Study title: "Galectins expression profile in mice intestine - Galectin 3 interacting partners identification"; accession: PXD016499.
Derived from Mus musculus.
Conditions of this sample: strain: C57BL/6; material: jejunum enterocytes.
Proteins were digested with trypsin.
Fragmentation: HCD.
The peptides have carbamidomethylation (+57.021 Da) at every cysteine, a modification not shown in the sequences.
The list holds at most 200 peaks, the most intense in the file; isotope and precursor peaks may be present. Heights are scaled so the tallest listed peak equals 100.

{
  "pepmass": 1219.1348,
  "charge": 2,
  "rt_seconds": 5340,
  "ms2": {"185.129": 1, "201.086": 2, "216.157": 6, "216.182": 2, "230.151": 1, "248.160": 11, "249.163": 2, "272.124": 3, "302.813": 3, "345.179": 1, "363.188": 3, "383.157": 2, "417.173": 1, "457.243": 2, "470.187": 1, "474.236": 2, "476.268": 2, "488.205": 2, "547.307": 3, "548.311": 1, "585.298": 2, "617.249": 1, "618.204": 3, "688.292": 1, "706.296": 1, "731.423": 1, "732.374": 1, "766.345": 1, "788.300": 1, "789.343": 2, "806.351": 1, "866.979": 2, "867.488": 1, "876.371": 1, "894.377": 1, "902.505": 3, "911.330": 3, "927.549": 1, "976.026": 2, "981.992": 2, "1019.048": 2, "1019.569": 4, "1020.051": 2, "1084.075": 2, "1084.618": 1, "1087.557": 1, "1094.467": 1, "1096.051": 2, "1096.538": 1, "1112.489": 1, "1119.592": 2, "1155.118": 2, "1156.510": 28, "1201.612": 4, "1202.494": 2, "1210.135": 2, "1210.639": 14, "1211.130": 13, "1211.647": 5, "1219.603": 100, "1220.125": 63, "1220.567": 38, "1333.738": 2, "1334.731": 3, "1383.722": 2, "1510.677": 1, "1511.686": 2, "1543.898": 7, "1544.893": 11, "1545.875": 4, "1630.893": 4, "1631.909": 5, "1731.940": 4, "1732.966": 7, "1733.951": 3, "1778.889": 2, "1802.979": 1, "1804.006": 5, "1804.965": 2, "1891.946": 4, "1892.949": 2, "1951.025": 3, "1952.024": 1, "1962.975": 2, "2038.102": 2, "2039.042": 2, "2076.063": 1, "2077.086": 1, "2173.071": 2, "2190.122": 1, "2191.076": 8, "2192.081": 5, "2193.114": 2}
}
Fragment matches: [(201.086, "b2+"), (230.151, "y2-H2O+"), (248.160, "y2+"), (249.163, "y2+ isotope"), (272.124, "b3+"), (345.179, "y3-H2O+"), (363.188, "y3+"), (383.157, "b4-H2O+"), (470.187, "b5-H2O+"), (476.268, "y4+"), (488.205, "b5+"), (547.307, "y5+"), (548.311, "y5+ isotope"), (617.249, "b6-H2O+"), (688.292, "b7-H2O+"), (706.296, "b7+"), (731.423, "y7+"), (789.343, "b8-H2O+"), (876.371, "b9-H2O+"), (894.377, "b9+"), (927.549, "y9+"), (1019.048, "y19++"), (1210.135, "p-H2O++"), (1210.639, "p-NH3++"), (1211.130, "p-NH3++ isotope"), (1333.738, "y12+"), (1334.731, "y12+ isotope"), (1543.898, "y14+"), (1544.893, "y14+ isotope"), (1630.893, "y15+"), (1631.909, "y15+ isotope"), (1731.940, "y16+"), (1802.979, "y17+"), (2173.071, "b21-NH3+"), (2190.122, "b21+")]
Call: EAAESFATSPLSYRPVAIALDTK, 0.99
Chemical formula: C109H173N27O36 | Cleavages seen: 15 of 22 | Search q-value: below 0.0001 | Species: Mus musculus | Residues the ladder does not order: E1-A2, P10-L11, S12-R14, P15-V16, A17-I18, T22-K23